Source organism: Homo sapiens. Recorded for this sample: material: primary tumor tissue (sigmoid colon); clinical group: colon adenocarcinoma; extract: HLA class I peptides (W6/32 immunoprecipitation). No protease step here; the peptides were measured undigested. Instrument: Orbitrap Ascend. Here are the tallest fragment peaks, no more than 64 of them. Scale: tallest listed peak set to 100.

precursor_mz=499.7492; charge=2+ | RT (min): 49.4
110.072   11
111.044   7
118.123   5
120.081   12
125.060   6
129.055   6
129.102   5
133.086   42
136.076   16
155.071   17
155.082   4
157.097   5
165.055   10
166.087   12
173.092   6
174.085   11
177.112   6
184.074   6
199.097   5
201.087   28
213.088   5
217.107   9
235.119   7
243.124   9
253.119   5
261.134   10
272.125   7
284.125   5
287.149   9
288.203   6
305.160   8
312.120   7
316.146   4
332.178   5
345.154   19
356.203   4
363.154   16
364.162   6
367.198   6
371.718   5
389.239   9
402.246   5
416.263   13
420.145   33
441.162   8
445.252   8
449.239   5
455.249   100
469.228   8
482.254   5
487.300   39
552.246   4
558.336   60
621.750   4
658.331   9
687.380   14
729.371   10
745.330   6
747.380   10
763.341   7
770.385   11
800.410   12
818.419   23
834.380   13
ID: [Gln->pyro-Glu]-QEAEAAQRL, 99%
Elemental formula: C41H67N13O16
Monoisotopic mass: 997.4829 Da
Bond coverage: 5 of 8
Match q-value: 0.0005
Stretches of unproven order: Q1-A3, R8-L9
Labelled peaks:
mz,ion
558.336,y5
487.300,y4
687.380,y6
416.263,y3
441.162,b4
312.120,b3
288.203,y2
284.125,a3
213.088,a2